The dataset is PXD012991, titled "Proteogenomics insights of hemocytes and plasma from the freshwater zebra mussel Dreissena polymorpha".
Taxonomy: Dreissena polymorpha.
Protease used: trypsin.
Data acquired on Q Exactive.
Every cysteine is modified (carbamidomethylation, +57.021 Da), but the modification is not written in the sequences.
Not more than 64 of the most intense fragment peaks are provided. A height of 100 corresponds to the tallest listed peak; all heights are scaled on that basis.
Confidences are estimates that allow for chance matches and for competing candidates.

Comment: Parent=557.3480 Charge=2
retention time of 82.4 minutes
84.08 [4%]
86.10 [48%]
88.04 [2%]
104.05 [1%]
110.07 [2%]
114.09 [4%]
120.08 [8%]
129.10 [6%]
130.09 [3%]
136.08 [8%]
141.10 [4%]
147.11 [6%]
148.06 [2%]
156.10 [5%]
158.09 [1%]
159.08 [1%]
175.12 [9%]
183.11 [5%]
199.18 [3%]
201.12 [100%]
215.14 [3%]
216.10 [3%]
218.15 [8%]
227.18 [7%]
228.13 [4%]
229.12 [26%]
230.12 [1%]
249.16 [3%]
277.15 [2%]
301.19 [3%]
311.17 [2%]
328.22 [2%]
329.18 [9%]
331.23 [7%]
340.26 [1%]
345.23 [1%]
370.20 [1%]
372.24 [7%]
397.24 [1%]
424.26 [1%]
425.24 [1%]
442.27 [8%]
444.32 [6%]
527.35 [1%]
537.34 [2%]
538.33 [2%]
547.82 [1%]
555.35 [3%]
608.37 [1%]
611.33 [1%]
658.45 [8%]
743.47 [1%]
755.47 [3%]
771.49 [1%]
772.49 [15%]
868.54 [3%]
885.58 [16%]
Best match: DILNTLLLAK (confidence 0.99)
Chemical formula: C51H92N12O15 | Monoisotopic mass: 1112.6805 Da | Error: +0.8 ppm | Matched intensity: 78% | Cleavages seen: 7 of 9 | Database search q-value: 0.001 | Protein's organism: Dreissena polymorpha | Precursor neutral mass: 1112.681 Da | Order not fixed by the main ion series: D1-I2, T5-L6
Peak identities: 201.12 a(2) | 86.10 imm L/I | 229.12 b(2) | 885.58 y(8) | 772.49 y(7) | 329.18 LNT internal | 218.15 y(2) | 658.45 y(6) | 442.27 ILNT internal | 331.23 y(3) | 227.18 IL internal | 444.32 y(4) | 129.10 y(1)-H2O | 147.11 y(1) | 84.08 imm K-NH3 | 228.13 LN internal | 755.47 y(7)-NH3 | 868.54 y(8)-NH3 | 130.09 y(1)-NH3 | 215.14 TL internal | 199.18 IL-CO internal | 216.10 NT internal | 88.04 a(1) | 328.22 TLL internal | 311.17 LNT-H2O internal | 340.26 LLL internal